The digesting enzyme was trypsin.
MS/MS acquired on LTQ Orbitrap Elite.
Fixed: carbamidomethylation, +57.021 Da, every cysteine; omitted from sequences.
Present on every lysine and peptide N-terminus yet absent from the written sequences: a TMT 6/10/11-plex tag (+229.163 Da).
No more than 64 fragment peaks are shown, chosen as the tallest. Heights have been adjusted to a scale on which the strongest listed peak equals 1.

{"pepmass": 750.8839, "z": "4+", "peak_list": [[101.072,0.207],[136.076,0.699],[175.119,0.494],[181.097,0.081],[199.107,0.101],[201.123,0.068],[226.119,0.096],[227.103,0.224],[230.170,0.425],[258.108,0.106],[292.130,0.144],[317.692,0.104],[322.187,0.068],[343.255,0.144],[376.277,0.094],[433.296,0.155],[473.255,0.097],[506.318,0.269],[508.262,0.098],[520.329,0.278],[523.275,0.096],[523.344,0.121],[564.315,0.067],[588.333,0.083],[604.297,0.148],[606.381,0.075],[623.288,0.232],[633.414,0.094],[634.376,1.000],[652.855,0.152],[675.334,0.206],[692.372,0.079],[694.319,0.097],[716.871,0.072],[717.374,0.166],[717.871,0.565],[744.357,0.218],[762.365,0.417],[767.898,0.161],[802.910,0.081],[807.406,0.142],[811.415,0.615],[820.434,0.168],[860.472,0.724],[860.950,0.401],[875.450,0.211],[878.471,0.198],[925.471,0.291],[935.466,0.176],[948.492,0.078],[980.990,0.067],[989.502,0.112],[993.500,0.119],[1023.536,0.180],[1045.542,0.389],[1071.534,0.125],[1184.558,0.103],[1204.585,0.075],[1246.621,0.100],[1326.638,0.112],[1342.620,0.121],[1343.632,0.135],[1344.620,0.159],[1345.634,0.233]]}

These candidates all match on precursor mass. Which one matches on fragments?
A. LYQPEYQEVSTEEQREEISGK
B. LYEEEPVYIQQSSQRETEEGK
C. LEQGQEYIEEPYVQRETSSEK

A, peptide LYQPEYQEVSTEEQREEISGK. Count the b and y ions that match: 18 for A, 4 for B and 3 for C.

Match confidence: 0.99
Fragment ions: y1 = 376.277, y2 = 433.296, y3 = 520.329, y4 = 633.414, y8^2+ = 588.333, y9^2+ = 652.855, y10^2+ = 717.374, y11^2+ = 767.898, y12^2+ = 811.415, y13^2+ = 860.950, y14^2+ = 925.471, y15^2+ = 989.502, b1 = 343.255, b2 = 506.318, b3 = 634.376, b5 = 860.472, b6 = 1023.536, b17^2+ = 1184.558, y15-NH3^2+ = 980.990, a3 = 606.381, internal PE-CO = 199.107, internal IS = 201.123, internal QP = 226.119, internal PE = 227.103, internal QE = 258.108, internal YQ = 292.130, immonium Q = 101.072, immonium Y = 136.076, intact tag = 230.170